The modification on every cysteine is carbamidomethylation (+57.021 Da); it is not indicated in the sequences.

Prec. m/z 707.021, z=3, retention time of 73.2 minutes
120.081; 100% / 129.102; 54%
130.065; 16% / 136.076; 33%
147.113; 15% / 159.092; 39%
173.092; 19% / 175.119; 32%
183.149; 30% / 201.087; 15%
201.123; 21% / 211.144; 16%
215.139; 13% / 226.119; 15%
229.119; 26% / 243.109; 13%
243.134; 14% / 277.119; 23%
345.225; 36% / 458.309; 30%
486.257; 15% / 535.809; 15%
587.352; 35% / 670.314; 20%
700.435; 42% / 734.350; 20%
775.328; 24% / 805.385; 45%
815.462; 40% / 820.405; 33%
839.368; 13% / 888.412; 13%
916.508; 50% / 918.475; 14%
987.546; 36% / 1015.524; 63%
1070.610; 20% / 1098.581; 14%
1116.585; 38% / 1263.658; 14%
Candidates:
1. AENQNLWFEATDLEIGIR - 0.99
Mods: none; Theoretical neutral mass: 2118.0382 Da; Matched intensity: 61%; Observed mass: 2118.041 Da
Labelled peaks: 120.081 (imm F) | 159.092 (imm W) | 173.092 (a2) | 175.119 (y1) | 201.087 (b2) | 201.123 (internal-DL-CO) | 215.139 (internal-LE-CO) | 229.119 (internal-DL) | 243.109 (internal-NQ) | 243.134 (internal-LE) | 277.119 (internal-FE) | 345.225 (y3) | 458.309 (y4) | 587.352 (y5) | 670.314 (b6) | 700.435 (y6) | 815.462 (y7) | 839.368 (b7-NH3) | 916.508 (y8) | 987.546 (y9) | 1098.581 (y10-H2O) | 1116.585 (y10) | 1263.658 (y11)

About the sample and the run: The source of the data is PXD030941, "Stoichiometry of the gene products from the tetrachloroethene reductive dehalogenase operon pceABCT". Species: Dehalobacter restrictus. Cell-free extracts and soluble and membrane fractions from cultures grown on H2 with tetrachloroethene were analysed by discovery shotgun proteomics. These runs guided peptide selection for a targeted, heavy-peptide quantification. Proteolytic enzyme: trypsin. Setup: Orbitrap Exploris 480, HCD.